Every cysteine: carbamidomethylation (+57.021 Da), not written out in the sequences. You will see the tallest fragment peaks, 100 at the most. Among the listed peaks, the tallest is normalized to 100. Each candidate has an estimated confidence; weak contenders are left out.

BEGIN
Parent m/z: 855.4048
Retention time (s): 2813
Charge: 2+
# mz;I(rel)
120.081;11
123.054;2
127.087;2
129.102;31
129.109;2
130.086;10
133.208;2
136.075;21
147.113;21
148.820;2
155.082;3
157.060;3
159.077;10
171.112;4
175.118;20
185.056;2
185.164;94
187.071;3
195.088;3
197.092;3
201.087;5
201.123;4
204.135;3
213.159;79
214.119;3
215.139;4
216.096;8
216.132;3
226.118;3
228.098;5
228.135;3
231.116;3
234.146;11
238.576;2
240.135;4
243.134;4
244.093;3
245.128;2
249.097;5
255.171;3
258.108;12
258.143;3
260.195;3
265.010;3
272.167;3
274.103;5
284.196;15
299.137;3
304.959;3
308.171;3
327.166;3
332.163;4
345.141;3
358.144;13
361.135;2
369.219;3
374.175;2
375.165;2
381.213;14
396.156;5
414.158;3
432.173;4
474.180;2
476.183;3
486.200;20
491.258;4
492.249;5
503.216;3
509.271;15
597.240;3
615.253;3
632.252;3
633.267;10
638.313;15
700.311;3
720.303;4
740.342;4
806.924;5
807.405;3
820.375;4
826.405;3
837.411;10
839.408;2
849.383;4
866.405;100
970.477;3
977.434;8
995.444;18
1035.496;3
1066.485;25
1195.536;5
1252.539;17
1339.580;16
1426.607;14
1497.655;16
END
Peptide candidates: {"LVASSGEAEPMEQFSK": "99%"}
Precursor error: -1.6 ppm | Bond coverage: 13 of 15 | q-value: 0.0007 | Protein match: Trafficking protein particle complex 8 (Trappc8, A0A286YCX6) | Observed mass: 1708.795 Da | Cleavage: one end was not made by the enzyme
Peak labels: Imm-F = 120.08; y1-H2O = 129.10; y1-NH3 = 130.09; y1 = 147.11; internal AS = 159.08; internal VA = 171.11; a2 = 185.16; internal GE = 187.07; internal EA = 201.09; b2 = 213.16; y2-H2O = 216.13; y2 = 234.15; internal VAS-H2O = 240.14; internal EQ = 258.11; internal VAS = 258.14; internal SGE = 274.10; b3 = 284.20; internal SGEA = 345.14; internal EPM = 358.14; internal SSGE = 361.14; y3 = 381.21; internal PMEQ = 486.20; y4-H2O = 491.26; y4-NH3 = 492.25; y4 = 509.27; internal PMEQF = 633.27; y5 = 638.31; internal PMEQFS = 720.30; y7-NH3 = 849.38; y7 = 866.41; y8-H2O = 977.43; y8 = 995.44; y9 = 1066.49; y10 = 1195.54; y11 = 1252.54; y12 = 1339.58; y13 = 1426.61; y14 = 1497.66

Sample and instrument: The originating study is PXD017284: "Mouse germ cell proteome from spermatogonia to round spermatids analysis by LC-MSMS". The sample originates from Mus musculus. Digested with trypsin. Fragmentation was carried out by HCD, with Q Exactive HF as the instrument.